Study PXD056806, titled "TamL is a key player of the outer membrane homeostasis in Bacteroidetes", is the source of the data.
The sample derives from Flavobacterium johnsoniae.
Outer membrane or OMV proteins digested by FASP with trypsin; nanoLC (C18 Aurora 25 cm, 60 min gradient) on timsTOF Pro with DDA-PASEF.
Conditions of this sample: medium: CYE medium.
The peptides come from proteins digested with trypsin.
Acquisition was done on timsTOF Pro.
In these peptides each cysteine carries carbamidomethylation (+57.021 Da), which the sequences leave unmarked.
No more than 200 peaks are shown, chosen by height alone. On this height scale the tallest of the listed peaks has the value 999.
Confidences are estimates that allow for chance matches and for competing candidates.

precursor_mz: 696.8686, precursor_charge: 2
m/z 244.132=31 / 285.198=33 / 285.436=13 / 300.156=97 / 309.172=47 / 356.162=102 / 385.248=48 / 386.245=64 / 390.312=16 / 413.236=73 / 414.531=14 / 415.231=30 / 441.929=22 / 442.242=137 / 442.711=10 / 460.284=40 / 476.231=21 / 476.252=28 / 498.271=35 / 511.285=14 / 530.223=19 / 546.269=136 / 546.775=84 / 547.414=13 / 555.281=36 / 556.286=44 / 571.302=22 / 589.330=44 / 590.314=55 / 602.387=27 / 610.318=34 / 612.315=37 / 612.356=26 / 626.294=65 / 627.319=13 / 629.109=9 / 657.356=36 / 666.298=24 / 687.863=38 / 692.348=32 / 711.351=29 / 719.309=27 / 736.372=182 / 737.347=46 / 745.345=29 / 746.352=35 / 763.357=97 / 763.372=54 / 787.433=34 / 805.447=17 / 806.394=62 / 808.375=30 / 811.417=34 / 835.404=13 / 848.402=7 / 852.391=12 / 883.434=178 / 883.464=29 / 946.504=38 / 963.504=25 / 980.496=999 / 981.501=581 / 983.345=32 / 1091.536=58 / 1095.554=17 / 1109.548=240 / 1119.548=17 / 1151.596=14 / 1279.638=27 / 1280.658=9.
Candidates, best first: {"LGIEPFFFSHAK": 0.99}
Modifications: none | Molecular formula: C69H97N15O16 | Calculated mass: 1391.7238 Da | Mass error: -0.8 ppm | Bonds covered: 6 of 11 | Neutral mass: 1391.723 Da | Order not fixed by the main ion series: G2-I3, S9-K12
Ions assigned:
* 980.496 = y8
* 981.501 = y8 isotope
* 1109.548 = y9
* 736.372 = y6
* 883.434 = y7
* 442.242 = y4
* 546.269 = y9-H2O 2+
* 300.156 = GIE internal
* 546.775 = y9-H2O 2+ isotope
* 413.236 = b4
* 626.294 = PFFFS internal
* 1091.536 = y9-H2O
* 687.863 = precursor-H2O 2+
* 555.281 = y9 2+
* 657.356 = b6
* 1279.638 = y11
* 571.302 = y5-H2O